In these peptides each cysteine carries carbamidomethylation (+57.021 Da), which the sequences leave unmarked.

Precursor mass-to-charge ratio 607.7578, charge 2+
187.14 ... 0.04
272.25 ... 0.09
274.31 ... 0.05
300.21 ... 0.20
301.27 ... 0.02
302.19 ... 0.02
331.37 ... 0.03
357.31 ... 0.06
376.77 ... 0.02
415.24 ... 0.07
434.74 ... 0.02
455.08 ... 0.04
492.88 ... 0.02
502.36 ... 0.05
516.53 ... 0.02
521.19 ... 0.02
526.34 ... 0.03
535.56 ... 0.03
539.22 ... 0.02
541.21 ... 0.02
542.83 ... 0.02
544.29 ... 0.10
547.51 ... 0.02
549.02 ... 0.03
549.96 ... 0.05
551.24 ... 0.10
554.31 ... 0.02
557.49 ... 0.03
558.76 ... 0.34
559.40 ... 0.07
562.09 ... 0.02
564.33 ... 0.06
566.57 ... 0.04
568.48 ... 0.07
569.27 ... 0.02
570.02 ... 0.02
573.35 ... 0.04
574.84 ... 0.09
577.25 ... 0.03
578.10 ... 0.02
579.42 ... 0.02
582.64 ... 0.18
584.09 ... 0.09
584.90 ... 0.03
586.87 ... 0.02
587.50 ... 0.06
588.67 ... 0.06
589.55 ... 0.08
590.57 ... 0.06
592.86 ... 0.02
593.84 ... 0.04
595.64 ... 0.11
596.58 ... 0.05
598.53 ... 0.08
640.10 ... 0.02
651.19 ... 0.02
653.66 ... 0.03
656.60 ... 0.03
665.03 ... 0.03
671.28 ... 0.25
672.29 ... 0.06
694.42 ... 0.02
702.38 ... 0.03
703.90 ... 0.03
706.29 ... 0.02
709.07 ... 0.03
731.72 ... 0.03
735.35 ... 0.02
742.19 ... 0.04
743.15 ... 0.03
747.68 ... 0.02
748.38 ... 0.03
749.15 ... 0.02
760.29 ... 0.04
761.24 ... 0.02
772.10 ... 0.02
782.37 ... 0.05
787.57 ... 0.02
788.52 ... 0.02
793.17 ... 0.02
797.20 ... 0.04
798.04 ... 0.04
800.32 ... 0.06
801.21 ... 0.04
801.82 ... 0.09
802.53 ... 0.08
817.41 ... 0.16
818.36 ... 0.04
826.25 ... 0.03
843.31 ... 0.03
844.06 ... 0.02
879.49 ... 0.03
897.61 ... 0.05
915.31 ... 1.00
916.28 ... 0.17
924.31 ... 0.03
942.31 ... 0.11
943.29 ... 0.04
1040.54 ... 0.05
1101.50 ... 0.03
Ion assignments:
274.31 y2 +VR
584.09 y4 +ET[+79.9663]
671.28 y5 +S
800.32 y6 +E
915.31 y7 +D
1101.50 y8 +W
551.24 y8++
300.21 b2 +LW
415.24 b3 +D
544.29 b4 +E
760.29 b6 +SE
1040.54 b8 +T[+79.9663]V
357.31 y3-H3PO4
573.35 y5-H3PO4
702.38 y6-H3PO4
782.37 y6-H2O
817.41 y7-H3PO4
526.34 b4-H2O
843.31 b7-H3PO4
942.31 b8-H3PO4
272.25 a2
558.76 parent-H3PO4++
584.90 y4 13C
672.29 y5 13C
761.24 b6 13C
818.36 y7-H3PO4 13C
916.28 y7 13C
943.29 b8-H3PO4 13C
Hits:
1. LWDESET[+79.9663]VR, probability 98%
PTMs: phosphorylation on T7 | Molecular formula: C49H76N13O21P | Explained intensity: 55% | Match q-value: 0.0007 | Neutral mass: 1213.501 Da

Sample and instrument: Organism: Arabidopsis thaliana. The digestion used trypsin. Instrument for these spectra: LTQ Orbitrap. Fragment tolerance: 0.5 m/z.